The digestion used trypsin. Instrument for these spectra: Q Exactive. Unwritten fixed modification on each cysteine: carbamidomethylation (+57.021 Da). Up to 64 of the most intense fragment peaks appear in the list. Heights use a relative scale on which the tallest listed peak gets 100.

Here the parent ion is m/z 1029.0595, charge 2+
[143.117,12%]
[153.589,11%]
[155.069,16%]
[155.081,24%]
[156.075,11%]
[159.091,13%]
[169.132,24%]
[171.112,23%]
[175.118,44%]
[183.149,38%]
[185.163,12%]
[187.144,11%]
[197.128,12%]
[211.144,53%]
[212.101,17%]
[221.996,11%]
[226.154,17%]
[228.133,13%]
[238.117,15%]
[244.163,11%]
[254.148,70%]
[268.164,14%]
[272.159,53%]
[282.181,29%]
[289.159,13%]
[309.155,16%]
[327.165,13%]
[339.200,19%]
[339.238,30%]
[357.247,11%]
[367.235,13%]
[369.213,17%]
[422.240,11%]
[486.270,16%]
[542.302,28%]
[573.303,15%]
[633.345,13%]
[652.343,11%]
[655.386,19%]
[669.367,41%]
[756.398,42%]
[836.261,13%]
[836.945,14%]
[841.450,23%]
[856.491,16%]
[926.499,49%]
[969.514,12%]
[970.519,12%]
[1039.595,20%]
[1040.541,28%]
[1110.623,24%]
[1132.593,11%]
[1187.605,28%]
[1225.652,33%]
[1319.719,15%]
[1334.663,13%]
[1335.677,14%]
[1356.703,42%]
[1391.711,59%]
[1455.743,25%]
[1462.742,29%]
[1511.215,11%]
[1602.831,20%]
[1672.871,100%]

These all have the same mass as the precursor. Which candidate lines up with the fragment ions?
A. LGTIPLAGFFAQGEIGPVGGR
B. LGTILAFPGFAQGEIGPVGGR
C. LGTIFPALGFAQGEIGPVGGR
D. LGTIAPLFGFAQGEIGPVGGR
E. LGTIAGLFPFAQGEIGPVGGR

Candidate A.

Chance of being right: 99%
Fragment matches:
* 143.117 = a2
* 171.112 = b2
* 175.118 = y1
* 244.163 = a3
* 254.148 = b3-H2O
* 268.164 = int IGP
* 272.159 = b3
* 282.181 = int PLA
* 289.159 = y3
* 339.200 = int PLAG
* 367.235 = b4-H2O
* 369.213 = int GTIP
* 486.270 = int PLAGF
* 542.302 = y6
* 655.386 = y7
* 836.945 = y17 2+
* 841.450 = y9
* 969.514 = y10
* 970.519 = y10 isotope
* 1040.541 = y11
* 1187.605 = y12
* 1334.663 = y13
* 1335.677 = y13 isotope
* 1391.711 = y14
* 1462.742 = y15
* 1672.871 = y17